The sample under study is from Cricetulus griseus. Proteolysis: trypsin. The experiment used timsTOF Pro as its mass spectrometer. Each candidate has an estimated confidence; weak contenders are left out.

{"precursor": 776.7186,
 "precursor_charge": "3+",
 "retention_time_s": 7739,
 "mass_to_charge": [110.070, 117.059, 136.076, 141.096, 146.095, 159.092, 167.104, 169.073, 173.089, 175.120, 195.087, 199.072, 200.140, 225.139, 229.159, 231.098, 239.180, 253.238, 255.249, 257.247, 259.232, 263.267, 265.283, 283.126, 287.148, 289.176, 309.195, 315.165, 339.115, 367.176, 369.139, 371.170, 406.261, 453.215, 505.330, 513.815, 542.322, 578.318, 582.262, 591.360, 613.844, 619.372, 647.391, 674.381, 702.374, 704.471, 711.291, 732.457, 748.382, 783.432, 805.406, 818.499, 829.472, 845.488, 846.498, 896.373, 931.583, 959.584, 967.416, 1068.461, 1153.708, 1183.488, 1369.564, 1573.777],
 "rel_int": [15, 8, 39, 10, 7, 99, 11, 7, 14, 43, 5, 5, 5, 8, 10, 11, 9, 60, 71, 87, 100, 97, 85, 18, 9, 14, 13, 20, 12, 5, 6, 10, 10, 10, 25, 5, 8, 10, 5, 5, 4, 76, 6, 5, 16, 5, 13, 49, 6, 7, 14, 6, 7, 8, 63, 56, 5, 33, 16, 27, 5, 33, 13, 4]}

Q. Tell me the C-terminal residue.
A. Arginine (R).

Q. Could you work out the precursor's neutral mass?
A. That works out to 2327.134 Da: (m/z − 1.00728) × 3.

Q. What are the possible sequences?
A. {"[TMTpro]-TVNLNLWDTAGQEEYDR": "firm"}

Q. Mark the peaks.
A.
immonium Y 136.076
immonium W 159.092
y1 175.120
b1 406.261
y3 453.215
b2 505.330
b3 619.372
y5 711.291
b4 732.457
a5 818.499
b5-NH3 829.472
b5 846.498
y7 896.373
a6 931.583
b6 959.584
y8 967.416
y9 1068.461
y10 1183.488
y11 1369.564

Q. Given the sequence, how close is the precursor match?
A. The m/z calculates to 776.7191, so the error is -0.6 ppm.